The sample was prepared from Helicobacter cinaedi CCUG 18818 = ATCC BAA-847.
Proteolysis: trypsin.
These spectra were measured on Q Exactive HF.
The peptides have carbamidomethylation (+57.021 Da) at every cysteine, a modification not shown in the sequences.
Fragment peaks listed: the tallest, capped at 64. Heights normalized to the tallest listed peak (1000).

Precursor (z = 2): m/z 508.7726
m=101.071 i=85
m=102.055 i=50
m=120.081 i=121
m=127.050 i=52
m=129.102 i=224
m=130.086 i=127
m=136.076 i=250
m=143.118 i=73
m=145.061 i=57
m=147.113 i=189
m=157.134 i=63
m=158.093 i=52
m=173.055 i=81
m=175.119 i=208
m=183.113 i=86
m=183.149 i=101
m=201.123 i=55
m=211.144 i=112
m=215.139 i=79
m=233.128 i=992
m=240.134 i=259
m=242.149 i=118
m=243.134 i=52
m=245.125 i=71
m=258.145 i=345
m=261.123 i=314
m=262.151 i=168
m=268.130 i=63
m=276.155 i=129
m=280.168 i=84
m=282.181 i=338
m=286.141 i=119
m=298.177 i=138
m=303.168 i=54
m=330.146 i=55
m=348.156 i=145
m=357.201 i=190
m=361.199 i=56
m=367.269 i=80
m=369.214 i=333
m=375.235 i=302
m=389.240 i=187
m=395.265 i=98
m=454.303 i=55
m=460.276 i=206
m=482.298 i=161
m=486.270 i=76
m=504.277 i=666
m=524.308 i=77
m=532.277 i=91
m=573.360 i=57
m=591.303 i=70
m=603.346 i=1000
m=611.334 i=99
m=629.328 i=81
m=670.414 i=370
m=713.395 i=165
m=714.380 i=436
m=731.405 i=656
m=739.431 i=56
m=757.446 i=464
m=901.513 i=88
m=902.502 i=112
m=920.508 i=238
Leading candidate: N[+0.9840]GLQVELSR [0.98]
Modified residues: deamidation on N1
Chemical formula: C42H73N13O16
Calculated mass: 1015.5298 Da
Share of listed intensity explained: 41%
Bonds covered: 8 of 8
From protein: Transcription termination/antitermination protein NusA (nusA, A0AAI8MLH6)
Precursor neutral mass: 1015.531 Da
Peak identities:
m=101.071 i=85 (Imm-Q)
m=102.055 i=50 (Imm-E)
m=120.081 i=121 (none)
m=127.050 i=52 (none)
m=129.102 i=224 (none)
m=130.086 i=127 (none)
m=136.076 i=250 (none)
m=143.118 i=73 (none)
m=145.061 i=57 (a2)
m=147.113 i=189 (none)
m=157.134 i=63 (none)
m=158.093 i=52 (y1-NH3)
m=173.055 i=81 (b2)
m=175.119 i=208 (y1)
m=183.113 i=86 (none)
m=183.149 i=101 (none)
m=201.123 i=55 (none)
m=211.144 i=112 (none)
m=215.139 i=79 (none)
m=233.128 i=992 (none)
m=240.134 i=259 (none)
m=242.149 i=118 (none)
m=243.134 i=52 (none)
m=245.125 i=71 (y2-NH3)
m=258.145 i=345 (a3)
m=261.123 i=314 (none)
m=262.151 i=168 (y2)
m=268.130 i=63 (b3-H2O)
m=276.155 i=129 (none)
m=280.168 i=84 (none)
m=282.181 i=338 (none)
m=286.141 i=119 (b3)
m=298.177 i=138 (none)
m=303.168 i=54 (none)
m=330.146 i=55 (none)
m=348.156 i=145 (none)
m=357.201 i=190 (y6-H2O(2+))
m=361.199 i=56 (none)
m=367.269 i=80 (none)
m=369.214 i=333 (none)
m=375.235 i=302 (y3)
m=389.240 i=187 (none)
m=395.265 i=98 (none)
m=454.303 i=55 (none)
m=460.276 i=206 (none)
m=482.298 i=161 (none)
m=486.270 i=76 (y4-H2O)
m=504.277 i=666 (y4)
m=524.308 i=77 (none)
m=532.277 i=91 (none)
m=573.360 i=57 (none)
m=591.303 i=70 (none)
m=603.346 i=1000 (y5)
m=611.334 i=99 (none)
m=629.328 i=81 (none)
m=670.414 i=370 (none)
m=713.395 i=165 (y6-H2O)
m=714.380 i=436 (y6-NH3)
m=731.405 i=656 (y6)
m=739.431 i=56 (none)
m=757.446 i=464 (none)
m=901.513 i=88 (y8)
m=902.502 i=112 (none)
m=920.508 i=238 (none)